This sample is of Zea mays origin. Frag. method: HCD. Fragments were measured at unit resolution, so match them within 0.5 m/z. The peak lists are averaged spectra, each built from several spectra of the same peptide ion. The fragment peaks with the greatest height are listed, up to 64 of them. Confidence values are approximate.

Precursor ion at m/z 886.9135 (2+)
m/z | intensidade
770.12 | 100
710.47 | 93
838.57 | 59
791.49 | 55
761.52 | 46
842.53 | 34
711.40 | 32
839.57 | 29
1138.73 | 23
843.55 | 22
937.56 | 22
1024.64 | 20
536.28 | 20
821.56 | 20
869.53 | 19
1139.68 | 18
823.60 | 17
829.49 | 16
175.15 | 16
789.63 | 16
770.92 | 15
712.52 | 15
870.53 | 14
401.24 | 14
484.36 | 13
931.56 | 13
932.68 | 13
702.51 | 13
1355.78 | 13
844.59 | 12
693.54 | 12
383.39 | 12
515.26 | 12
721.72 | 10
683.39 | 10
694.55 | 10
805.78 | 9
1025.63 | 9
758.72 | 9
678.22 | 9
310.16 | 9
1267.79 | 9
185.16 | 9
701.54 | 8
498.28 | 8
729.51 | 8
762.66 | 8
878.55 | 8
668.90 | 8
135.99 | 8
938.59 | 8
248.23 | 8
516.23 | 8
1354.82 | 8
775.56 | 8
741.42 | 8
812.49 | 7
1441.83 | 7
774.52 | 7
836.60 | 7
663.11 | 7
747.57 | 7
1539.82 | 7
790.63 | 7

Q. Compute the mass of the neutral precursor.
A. 1771.812 Da, which is the difference m/z − 1.00728 multiplied by 2.

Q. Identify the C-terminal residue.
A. It is arginine (R).

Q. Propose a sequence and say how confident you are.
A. YAPSSENSVQPETHAR
Estimated confidence: 99%

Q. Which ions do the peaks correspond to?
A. y14++ 770.12, y6 710.47, y7 838.57, y6 isotope 711.40, y7 isotope 839.57, y10 1138.73, y8 937.56, y9 1024.64, y7-NH3 821.56, y10 isotope 1139.68, y1 175.15, b4-H2O 401.24, y4 484.36, y3 383.39, y13++ 721.72, y15++ 805.78, y9 isotope 1025.63, y12++ 678.22, y11 1267.79, y12-H2O++ 668.90, y8 isotope 938.59, y12 1354.82, y13 1441.83, b8 836.60

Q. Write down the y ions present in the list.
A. y1, y3, y4, y6, y7, y8, y9, y10, y11, y12, y13, y14 and y15.

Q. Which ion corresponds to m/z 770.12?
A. The peak at m/z 770.12 is the ion y14++, which here means the last 14 residues (PSSENSVQPETHAR), charge 2+.